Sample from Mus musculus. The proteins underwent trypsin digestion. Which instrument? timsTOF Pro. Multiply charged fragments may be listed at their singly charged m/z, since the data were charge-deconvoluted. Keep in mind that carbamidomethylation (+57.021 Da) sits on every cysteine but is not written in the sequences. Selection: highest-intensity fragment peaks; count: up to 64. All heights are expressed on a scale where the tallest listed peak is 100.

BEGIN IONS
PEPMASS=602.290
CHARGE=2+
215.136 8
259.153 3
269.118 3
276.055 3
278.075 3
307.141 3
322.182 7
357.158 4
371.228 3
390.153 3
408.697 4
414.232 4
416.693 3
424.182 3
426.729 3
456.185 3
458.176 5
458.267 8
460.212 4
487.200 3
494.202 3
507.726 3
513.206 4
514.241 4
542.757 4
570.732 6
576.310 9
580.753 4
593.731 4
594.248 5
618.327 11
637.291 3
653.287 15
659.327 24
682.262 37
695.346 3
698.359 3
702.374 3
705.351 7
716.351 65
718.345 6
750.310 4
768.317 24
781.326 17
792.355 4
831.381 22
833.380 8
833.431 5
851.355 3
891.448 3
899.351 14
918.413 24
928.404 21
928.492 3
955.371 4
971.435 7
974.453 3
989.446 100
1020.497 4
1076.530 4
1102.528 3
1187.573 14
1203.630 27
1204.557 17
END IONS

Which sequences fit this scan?
TLASN[Deamidated]GPNLCR
How sure: 0.99

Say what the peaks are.
b2 215.136; y10-H2O++ 542.757; y5 659.327; y6 716.351; y7 831.381; y8 918.413; y9-H2O 971.435; y9 989.446; y10 1102.528

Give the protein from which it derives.
Sperm acrosome membrane-associated protein 3 (Spaca3, Q9D9X8), residues 159 to 169.

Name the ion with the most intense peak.
The peak at m/z 989.446 is assigned to y9, which represents the last 9 residues (ASNGPNLCR), charge 1+.

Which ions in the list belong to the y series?
y5, y6, y7, y8, y9 and y10.